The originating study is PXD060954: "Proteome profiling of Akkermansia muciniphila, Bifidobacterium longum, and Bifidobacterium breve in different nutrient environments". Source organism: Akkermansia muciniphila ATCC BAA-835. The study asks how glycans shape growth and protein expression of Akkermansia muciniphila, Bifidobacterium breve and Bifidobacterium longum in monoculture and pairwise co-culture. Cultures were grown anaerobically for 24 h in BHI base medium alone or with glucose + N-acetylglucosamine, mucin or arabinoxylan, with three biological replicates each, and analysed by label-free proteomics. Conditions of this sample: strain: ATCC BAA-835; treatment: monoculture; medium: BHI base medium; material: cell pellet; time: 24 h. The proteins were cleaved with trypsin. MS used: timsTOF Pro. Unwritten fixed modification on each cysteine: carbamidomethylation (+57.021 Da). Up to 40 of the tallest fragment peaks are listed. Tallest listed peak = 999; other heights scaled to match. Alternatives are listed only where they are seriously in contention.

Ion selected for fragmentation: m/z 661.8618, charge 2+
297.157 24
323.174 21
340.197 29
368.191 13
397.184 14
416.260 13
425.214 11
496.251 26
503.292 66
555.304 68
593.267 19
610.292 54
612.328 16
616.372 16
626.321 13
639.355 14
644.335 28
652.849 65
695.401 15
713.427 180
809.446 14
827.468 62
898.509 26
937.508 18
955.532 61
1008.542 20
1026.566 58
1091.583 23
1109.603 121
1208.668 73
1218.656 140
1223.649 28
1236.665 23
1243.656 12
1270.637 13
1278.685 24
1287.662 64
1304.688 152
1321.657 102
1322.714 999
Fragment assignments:
416.260,y3+ +LQR
503.292,y4+ +S
616.372,y5+ +I
713.427,y6+ +P
827.468,y7+ +N
898.509,y8+ +A
955.532,y9+ +G
1026.566,y10+ +A
1109.603,y11+ +T[Dehydrated]
555.304,y11++
1208.668,y12+ +V
297.157,b3+ +NVT[Dehydrated]
368.191,b4+ +A
425.214,b5+ +G
496.251,b6+ +A
610.292,b7+ +N
937.508,y9-H2O+
1091.583,y11-H2O+
593.267,b7-NH3+
340.197,a4+
652.849,precursor-H2O++
1322.714,precursor+
Peptide call: NVT[Dehydrated]AGANPISLQR
How sure: 90%
Modified residues: dehydration on T3
Monoisotopic mass: 1321.7102 Da
Mass error: -0.9 ppm
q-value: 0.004
Protein's organism: Akkermansia muciniphila
Neutral mass: 1321.709 Da